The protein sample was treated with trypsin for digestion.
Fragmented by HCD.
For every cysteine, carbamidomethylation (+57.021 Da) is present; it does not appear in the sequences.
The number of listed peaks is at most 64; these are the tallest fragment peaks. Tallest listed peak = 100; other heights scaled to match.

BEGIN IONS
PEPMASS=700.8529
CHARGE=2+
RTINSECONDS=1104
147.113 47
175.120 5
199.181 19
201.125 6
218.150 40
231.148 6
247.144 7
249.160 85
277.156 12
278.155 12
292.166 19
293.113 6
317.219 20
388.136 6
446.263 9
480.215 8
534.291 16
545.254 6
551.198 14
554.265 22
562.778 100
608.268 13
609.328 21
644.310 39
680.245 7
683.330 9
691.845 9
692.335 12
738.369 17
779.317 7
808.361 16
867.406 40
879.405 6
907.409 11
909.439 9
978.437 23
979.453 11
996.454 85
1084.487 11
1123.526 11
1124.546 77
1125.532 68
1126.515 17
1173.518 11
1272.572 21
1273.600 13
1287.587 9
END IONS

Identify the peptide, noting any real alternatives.
LYKEEEYEVAK
Probability: 99%

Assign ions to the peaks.
147.113 [y1], 218.150 [y2], 317.219 [y3], 446.263 [y4], 609.328 [y5], 738.369 [y6], 867.406 [y7], 996.454 [y8], 1124.546 [y9], 562.778 [y9++], 644.310 [y10++], 277.156 [b2], 534.291 [b4], 1084.487 [b8], 201.125 [y2-NH3], 978.437 [y8-H2O], 554.265 [y9-NH3++], 249.160 [a2], 691.845 [prec-H2O++], 692.335 [prec-NH3++], 292.166 [internal YK], 293.113 [internal EY], 388.136 [internal EEE], 551.198 [internal EEEY]
Probable second peptide in the scan: KFSETTVQSDMK [z=2] - 278.155 [y2], 480.215 [y4], 608.268 [y5], 909.439 [y8], 1123.526 [b10], 1272.572 [y11]